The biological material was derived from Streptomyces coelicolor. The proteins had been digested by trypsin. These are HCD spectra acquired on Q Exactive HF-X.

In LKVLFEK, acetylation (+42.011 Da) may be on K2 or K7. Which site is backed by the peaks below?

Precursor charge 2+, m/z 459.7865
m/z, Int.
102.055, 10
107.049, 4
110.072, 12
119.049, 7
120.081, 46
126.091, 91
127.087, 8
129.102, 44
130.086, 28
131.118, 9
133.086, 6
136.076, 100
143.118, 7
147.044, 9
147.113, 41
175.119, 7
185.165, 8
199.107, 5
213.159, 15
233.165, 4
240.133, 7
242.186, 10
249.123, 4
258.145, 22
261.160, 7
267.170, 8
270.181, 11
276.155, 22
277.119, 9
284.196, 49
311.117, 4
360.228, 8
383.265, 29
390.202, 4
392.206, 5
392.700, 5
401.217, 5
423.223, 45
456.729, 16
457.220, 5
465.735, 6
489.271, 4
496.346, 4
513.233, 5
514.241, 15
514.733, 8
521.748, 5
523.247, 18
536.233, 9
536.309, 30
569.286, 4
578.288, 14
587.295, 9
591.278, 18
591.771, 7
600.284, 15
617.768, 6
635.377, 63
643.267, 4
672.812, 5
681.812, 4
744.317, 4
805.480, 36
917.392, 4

The signal assigned to b2 at 284.196, y3 at 423.223 and y5 at 635.377 is compatible with K2 and not with K7. The site is K2, and the peptide is written LK(ac)VLFEK.

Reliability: 99%
Peak assignments: 102.055 (immonium E); 120.081 (immonium F); 126.091 (immonium K(ac)-17); 129.102 (y1-18); 130.086 (y1-17); 143.118 (immonium K(ac)); 147.113 (y1); 185.165 (internal VL-28); 213.159 (internal VL); 233.165 (internal LF-28); 242.186 (internal K(ac)V-28); 249.123 (internal FE-28); 258.145 (y2-18); 261.160 (internal LF); 267.170 (b2-17); 270.181 (internal K(ac)V); 276.155 (y2); 277.119 (internal FE); 284.196 (b2); 360.228 (internal VLF); 383.265 (b3); 390.202 (internal LFE); 423.223 (y3); 489.271 (internal VLFE); 496.346 (b4); 536.309 (y4); 635.377 (y5); 805.480 (y6)